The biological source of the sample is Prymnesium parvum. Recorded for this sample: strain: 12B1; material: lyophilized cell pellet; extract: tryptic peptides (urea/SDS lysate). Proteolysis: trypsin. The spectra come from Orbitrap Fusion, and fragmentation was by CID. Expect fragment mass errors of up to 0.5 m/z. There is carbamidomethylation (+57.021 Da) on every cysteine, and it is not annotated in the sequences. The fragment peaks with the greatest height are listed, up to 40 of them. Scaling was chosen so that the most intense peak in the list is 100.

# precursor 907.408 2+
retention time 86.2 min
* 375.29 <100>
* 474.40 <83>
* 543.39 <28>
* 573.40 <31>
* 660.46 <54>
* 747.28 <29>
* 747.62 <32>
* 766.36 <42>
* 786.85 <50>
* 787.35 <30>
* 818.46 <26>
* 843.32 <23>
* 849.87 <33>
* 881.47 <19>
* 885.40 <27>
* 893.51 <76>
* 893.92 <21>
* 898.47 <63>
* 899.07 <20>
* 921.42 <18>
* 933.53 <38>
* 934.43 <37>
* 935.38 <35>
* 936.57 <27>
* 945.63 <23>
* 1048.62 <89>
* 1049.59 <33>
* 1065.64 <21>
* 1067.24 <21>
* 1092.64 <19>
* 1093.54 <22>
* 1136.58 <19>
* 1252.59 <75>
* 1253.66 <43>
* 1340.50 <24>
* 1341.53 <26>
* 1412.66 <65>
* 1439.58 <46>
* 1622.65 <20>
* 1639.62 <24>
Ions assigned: 375.29 y3; 1048.62 y10; 474.40 y4; 1252.59 y12; 1412.66 y13; 898.47 prec-H2O++; 660.46 y6; 786.85 y14++; 1439.58 b14; 1253.66 y12 isotope; 766.36 b7; 933.53 y9; 1049.59 y10 isotope; 747.62 y7; 573.40 y5; 818.46 y8; 1341.53 b13 isotope; 1340.50 b13; 1639.62 b16; 843.32 y15++; 881.47 b8; 1136.58 b11-H2O
Peptide: GALCCGFDDASSVVTVR
ID confidence: 99%
Elemental formula: C74H120N22O27S2 | Matched intensity: 67% | Cleavages seen: 13 of 16 | Taxon: Prymnesium parvum | Residues the ladder does not order: G1-A2, G6-F7, T15-V16